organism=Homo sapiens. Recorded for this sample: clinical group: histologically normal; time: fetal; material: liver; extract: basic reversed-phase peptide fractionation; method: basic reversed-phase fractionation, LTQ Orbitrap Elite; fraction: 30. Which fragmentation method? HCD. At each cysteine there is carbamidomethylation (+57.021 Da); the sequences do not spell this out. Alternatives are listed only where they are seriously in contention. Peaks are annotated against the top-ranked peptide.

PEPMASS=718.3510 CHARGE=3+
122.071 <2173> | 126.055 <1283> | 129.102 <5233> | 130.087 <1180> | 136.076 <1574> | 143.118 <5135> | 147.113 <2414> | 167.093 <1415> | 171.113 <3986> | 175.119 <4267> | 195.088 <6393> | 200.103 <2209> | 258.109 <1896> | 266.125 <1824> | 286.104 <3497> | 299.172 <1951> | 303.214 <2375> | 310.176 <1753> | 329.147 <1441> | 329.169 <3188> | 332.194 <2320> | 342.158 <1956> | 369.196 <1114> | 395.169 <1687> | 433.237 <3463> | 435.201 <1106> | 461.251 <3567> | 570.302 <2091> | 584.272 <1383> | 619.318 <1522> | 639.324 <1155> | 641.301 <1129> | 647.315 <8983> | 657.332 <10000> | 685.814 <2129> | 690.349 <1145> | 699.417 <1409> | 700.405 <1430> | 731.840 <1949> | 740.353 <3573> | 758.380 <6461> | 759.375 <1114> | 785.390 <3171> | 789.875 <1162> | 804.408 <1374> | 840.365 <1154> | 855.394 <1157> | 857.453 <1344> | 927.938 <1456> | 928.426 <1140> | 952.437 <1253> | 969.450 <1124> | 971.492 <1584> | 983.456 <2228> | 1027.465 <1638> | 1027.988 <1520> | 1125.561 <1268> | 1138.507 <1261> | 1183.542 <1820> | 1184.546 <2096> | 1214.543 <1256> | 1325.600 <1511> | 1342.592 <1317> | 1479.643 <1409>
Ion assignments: 147.113 is y1+ +K, 332.194 is y3+ +GQ, 433.237 is y4+ +T, 570.302 is y5+ +H, 657.332 is y6+ +S, 329.169 is y6++, 758.380 is y7+ +T, 857.453 is y8+ +V, 971.492 is y9+ +N, 740.353 is y13++, 927.938 is y16++ +EFV, 171.113 is b2+ +VA, 299.172 is b3+ +Q, 129.102 is y1-H2O+, 130.087 is y1-NH3+, 639.324 is y6-H2O+, 1325.600 is y12-NH3+, 731.840 is y13-NH3++, 983.456 is y17-NH3++, 143.118 is a2+, 329.147 is internal AQE
Leading candidate: VAQEFVHQNENVTSHTGQK 99%
Theoretical neutral mass: 2152.0297 Da; Precursor mass error: +0.7 ppm; Intensity explained: 43%; Backbone bonds with an ion: 11 of 18; From protein: NEDD4-binding protein 2 (N4BP2, Q86UW6); Species: Homo sapiens; Precursor neutral mass: 2152.031 Da; Order not shown by the fragments: V1-A2, E4-V6, H7-E10, G17-Q18